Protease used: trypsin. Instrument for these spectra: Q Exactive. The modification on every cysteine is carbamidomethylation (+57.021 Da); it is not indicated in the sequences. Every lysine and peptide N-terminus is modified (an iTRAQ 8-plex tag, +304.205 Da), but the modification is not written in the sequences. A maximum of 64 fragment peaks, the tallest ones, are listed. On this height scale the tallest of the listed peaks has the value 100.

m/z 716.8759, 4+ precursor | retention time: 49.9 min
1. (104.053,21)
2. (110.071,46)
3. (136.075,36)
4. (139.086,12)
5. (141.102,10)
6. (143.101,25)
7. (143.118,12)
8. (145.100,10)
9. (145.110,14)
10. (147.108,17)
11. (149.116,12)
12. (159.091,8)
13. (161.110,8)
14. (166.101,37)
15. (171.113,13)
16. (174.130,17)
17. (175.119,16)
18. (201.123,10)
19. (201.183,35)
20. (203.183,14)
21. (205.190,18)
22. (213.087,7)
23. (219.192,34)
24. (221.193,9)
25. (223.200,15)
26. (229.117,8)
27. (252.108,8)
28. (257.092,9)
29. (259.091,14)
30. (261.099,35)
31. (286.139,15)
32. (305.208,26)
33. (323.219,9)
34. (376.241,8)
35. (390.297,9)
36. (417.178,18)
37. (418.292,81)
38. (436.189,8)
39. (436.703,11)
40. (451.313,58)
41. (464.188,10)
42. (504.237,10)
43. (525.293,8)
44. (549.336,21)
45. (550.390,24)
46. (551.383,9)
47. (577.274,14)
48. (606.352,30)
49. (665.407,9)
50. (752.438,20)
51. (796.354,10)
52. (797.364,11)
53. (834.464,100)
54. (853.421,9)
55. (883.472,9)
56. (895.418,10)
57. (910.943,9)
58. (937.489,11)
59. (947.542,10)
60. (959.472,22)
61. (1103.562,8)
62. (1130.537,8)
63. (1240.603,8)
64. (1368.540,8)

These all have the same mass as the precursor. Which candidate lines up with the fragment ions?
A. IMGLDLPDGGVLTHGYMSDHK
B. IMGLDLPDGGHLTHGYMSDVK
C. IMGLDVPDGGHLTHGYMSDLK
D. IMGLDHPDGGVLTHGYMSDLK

B, that is, IMGLDLPDGGHLTHGYMSDVK.

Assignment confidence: almost certain, 99%
Identified fragments:
ion	m/z
immonium M	104.053
immonium H	110.071
immonium Y	136.075
int(GL-CO)	143.118
int(GL)	171.113
int(LD-CO)	201.123
int(PD)	213.087
int(LD)	229.117
int(GGH)	252.108
int(GLD)	286.139
tag ion	305.208
a1	390.297
int(MGLD)	417.178
b1	418.292
y1	451.313
int(PDGGH)	464.188
b2	549.336
y2	550.390
b3	606.352
y3	665.407
y4	752.438
b5	834.464
y13^2	853.421
y5	883.472
y14^2	910.943
b6	947.542
y15^2	959.472
y7	1103.562
y8	1240.603